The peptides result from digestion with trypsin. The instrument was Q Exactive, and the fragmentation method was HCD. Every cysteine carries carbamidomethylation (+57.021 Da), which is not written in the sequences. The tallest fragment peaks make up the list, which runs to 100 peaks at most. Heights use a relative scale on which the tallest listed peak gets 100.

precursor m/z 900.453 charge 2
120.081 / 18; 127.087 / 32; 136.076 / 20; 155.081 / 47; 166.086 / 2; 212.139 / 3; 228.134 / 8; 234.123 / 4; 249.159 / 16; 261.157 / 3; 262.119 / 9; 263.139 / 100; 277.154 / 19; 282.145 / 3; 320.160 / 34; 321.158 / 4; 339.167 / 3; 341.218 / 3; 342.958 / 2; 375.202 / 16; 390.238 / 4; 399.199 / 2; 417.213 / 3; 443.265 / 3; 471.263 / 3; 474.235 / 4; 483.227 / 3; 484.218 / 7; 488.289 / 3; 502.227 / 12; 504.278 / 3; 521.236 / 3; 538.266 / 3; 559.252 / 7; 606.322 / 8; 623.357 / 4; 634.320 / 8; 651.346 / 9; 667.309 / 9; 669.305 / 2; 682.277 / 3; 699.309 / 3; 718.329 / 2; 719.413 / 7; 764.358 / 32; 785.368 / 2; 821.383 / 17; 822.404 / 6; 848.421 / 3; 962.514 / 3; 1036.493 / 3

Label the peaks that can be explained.
166.086 → y1
263.139 → y2
320.160 → y3
483.227 → y4
667.309 → y6
764.358 → y7
821.383 → y8
277.154 → b2
390.238 → b3
504.278 → b4
651.346 → b5
634.320 → b5-NH3
249.159 → a2
623.357 → a5
127.087 → internal-GP-CO
155.081 → internal-GP
228.134 → internal-LN
234.123 → internal-NF-CO
261.157 → internal-FI
262.119 → internal-NF
282.145 → internal-PPS
339.167 → internal-GPPS
341.218 → internal-LLN
375.202 → internal-LNF
488.289 → internal-LLNF
502.227 → internal-PPSYG
120.081 → imm. F
136.076 → imm. Y

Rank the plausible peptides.
YLLNFISQGPPSYGPF
Confidence: high, 99%

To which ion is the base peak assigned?
m/z 263.139 corresponds to y2, i.e. the last 2 residues (PF), charge 1+.